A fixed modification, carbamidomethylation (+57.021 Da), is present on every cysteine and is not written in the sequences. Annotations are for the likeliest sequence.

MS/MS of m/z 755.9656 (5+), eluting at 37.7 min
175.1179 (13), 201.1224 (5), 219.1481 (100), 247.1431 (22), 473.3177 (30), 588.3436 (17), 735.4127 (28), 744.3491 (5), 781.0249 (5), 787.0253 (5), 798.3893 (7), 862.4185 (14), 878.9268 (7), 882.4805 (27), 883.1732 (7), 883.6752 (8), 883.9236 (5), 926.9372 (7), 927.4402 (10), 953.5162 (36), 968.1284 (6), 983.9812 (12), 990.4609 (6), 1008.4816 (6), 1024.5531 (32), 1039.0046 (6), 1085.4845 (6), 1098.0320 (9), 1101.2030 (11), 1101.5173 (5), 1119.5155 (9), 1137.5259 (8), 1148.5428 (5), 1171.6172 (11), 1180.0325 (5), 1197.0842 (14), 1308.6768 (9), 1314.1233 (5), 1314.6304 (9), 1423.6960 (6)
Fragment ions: y1 175.1179; y4 473.3177; y5 588.3436; y6 735.4127; y7 882.4805; y8 953.5162; y9 1024.5531; y10 1171.6172; y11 1308.6768; y12 1423.6960; y14++ 862.4185; y15++ 926.9372; y18++ 1098.0320; y20++ 1197.0842; y20+++ 798.3893; y22++ 1314.1233; b2 247.1431; y17-NH3++ 1039.0046; b7-H2O 744.3491; a2 219.1481; y15++ 13C 927.4402; y22++ 13C 1314.6304
Call: FVETDLGLHHSFPTTQIEHYDHFAAFFDGLKR
Confidence: 0.99
Could also be: none close
PTMs: none; Formula: C176H247N45O49; Mass error: -8.0 ppm; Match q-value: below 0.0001; Protein: Adenylosuccinate lyase (Fjoh_5015, A5F9V7); Position in protein: 232-263; Organism: Flavobacterium johnsoniae

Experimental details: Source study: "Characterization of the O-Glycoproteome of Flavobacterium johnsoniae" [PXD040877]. In terms of species, the sample is from Flavobacterium johnsoniae UW101. Sample details: strain: UW101; material: soluble fraction; extract: SDS-PAGE gel bands, trypsin digest. The digestion used trypsin. Data were collected on Orbitrap Fusion Lumos.